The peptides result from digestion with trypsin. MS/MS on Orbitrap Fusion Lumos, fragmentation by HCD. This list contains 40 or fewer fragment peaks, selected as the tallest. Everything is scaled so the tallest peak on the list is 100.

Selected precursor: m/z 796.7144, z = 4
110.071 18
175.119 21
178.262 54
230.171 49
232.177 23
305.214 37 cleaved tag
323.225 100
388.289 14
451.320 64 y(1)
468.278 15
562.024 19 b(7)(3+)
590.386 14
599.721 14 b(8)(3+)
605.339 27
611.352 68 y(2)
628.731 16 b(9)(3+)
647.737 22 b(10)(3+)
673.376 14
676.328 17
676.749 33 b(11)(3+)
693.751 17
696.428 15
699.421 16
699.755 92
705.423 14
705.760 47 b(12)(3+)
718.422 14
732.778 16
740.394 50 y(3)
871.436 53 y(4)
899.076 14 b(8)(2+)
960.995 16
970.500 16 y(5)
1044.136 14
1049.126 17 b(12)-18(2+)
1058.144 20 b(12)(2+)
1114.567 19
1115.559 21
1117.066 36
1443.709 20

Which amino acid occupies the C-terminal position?
K, lysine.

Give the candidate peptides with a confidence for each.
(tmtpro)-K(tmtpro)LK(tmtpro)ETNGLSGSSVVMEC(cam)K(tmtpro), 0.99

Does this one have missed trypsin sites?
Yes; the enzyme missed 2, after K1 and K3.

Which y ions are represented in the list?
y1, y2, y3, y4 and y5.